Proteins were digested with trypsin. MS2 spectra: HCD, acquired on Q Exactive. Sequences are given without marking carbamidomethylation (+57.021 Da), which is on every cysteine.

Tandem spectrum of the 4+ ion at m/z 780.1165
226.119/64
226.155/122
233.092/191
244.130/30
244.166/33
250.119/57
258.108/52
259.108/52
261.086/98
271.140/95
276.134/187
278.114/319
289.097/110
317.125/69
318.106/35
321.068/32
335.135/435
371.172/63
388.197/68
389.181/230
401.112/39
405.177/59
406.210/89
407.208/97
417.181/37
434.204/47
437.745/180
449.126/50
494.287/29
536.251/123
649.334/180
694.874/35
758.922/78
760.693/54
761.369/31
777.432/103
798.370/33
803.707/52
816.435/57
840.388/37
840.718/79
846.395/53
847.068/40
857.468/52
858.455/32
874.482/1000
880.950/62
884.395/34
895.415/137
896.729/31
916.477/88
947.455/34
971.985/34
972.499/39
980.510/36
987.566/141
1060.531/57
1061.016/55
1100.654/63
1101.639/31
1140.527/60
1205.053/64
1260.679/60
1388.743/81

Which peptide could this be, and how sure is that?
1. YNGVFQECCQAEDKGACLLPKIETMR | almost certain

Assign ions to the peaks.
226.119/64 ?
226.155/122 int(PK)
233.092/191 ?
244.130/30 int(DK)
244.166/33 ?
250.119/57 a2
258.108/52 int(QE)
259.108/52 ?
261.086/98 b2-NH3
271.140/95 int(NGV)
276.134/187 int(FQ)
278.114/319 b2
289.097/110 int(CQ)
317.125/69 b3-H2O
318.106/35 b3-NH3
321.068/32 int(CC)
335.135/435 b3
371.172/63 ?
388.197/68 ?
389.181/230 ?
401.112/39 ?
405.177/59 int(FQE)
406.210/89 a4
407.208/97 y3
417.181/37 b4-NH3
434.204/47 b4
437.745/180 y7^2
449.126/50 int(CCQ)
494.287/29 y8^2
536.251/123 y4
649.334/180 y5
694.874/35 y12^2
758.922/78 y13^2
760.693/54 y19^3
761.369/31 ?
777.432/103 y6
798.370/33 ?
803.707/52 y20^3
816.435/57 y14^2
840.388/37 ?
840.718/79 ?
846.395/53 y21^3
847.068/40 ?
857.468/52 ?
858.455/32 ?
874.482/1000 y7
880.950/62 y15^2
884.395/34 ?
895.415/137 y22^3
896.729/31 ?
916.477/88 y16^2
947.455/34 y24^3
971.985/34 y17-NH3^2
972.499/39 ?
980.510/36 y17^2
987.566/141 y8
1060.531/57 ?
1061.016/55 ?
1100.654/63 y9
1101.639/31 ?
1140.527/60 y19^2
1205.053/64 y20^2
1260.679/60 y10
1388.743/81 y12

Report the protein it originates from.
Albumin (ALB, P02769), residues 184 to 209.